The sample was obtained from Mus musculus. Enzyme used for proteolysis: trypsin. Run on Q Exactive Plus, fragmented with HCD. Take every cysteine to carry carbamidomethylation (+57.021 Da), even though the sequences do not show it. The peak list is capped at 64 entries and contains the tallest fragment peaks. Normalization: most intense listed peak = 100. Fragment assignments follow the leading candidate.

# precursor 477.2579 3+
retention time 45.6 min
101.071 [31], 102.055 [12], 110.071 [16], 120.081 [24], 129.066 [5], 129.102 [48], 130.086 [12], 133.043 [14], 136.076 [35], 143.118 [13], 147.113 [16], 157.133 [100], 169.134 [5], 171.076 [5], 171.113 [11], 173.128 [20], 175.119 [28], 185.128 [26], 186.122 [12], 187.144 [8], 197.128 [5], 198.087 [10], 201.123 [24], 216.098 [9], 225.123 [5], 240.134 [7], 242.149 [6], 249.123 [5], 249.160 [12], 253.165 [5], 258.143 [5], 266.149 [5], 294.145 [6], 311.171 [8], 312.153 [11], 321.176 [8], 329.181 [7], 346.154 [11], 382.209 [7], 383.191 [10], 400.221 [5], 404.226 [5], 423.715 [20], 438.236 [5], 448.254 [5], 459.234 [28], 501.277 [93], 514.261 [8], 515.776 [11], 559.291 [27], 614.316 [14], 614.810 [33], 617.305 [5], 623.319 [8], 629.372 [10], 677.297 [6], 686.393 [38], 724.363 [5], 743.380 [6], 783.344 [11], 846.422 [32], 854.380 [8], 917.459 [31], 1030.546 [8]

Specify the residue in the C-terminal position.
Arginine, written R.

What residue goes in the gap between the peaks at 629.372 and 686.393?
Here the gap is 57.021, a match for glycine (G) with its residue mass of 57.021.

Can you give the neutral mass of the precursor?
In daltons, 1428.752, from (m/z − 1.00728) × 3.

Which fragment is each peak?
175.12 -> y1 +R; 404.23 -> y3 +TQ; 501.28 -> y4 +P; 629.37 -> y5 +K; 686.39 -> y6 +G; 846.42 -> y7 +C; 423.72 -> y7^2; 917.46 -> y8 +A; 459.23 -> y8^2; 1030.55 -> y9 +L; 515.78 -> y9^2; 559.29 -> y10^2 +S; 623.32 -> y11^2 +Q; 185.13 -> b2 +AL; 400.22 -> b4 +QS; 614.32 -> y11-H2O^2; 614.81 -> y11-NH3^2; 382.21 -> b4-H2O; 383.19 -> b4-NH3; 157.13 -> a2; 173.13 -> internal SL-CO; 186.12 -> internal GK; 198.09 -> internal QS-H2O; 201.12 -> internal SL; 216.10 -> internal QS; 242.15 -> internal LQ; 311.17 -> internal LQS-H2O; 329.18 -> internal LQS; 346.15 -> internal CGK; 101.07 -> Q immonium; 133.04 -> C(cam) immonium

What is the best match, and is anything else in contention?
- ALQSLACGKPTQR (99%)

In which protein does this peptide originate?
Cullin-3 (Cul3, Q9JLV5), residues 630 to 642 (not unique: other genes encoding it, 1).